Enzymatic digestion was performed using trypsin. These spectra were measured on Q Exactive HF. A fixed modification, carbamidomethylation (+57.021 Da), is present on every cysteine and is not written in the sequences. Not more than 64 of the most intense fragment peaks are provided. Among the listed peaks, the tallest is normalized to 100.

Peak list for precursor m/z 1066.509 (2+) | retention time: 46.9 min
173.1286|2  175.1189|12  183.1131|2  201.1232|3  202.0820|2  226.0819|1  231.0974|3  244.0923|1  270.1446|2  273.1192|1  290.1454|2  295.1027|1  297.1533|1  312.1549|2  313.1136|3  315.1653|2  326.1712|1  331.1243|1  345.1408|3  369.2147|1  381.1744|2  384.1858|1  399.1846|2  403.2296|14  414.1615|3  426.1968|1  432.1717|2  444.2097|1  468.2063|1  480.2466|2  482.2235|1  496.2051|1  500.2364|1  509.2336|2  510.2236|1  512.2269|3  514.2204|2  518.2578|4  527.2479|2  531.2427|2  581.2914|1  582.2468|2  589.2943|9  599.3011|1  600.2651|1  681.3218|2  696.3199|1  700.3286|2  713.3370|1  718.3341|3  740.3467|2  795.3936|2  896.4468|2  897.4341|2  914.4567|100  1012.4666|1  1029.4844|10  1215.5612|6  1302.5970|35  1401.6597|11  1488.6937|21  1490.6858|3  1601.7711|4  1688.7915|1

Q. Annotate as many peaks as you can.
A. 173.1286 [a2], 175.1189 [y1], 183.1131 [b2-H2O], 201.1232 [b2], 202.0820 [int. NS], 226.0819 [int. EN-H2O], 231.0974 [int. TE], 244.0923 [int. EN], 273.1192 [y2-NH3], 290.1454 [y2], 297.1533 [int. NSL-H2O], 312.1549 [b3-H2O], 313.1136 [int. ENS-H2O], 315.1653 [int. NSL], 326.1712 [int. PVE], 331.1243 [int. ENS], 345.1408 [int. TEN], 403.2296 [y3], 426.1968 [b4-H2O], 432.1717 [int. TENS], 444.2097 [b4], 518.2578 [y4], 531.2427 [b5], 589.2943 [y5], 700.3286 [y6-H2O], 718.3341 [y6], 896.4468 [y8-H2O], 897.4341 [y8-NH3], 914.4567 [y8], 1012.4666 [y9-NH3], 1029.4844 [y9], 1215.5612 [y10], 1302.5970 [y11], 1401.6597 [y12], 1488.6937 [y13], 1601.7711 [y14]

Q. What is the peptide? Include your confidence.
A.
#1 VTENSLSVSWDPVEADIDR, probability 99%

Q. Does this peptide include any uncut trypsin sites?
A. Zero.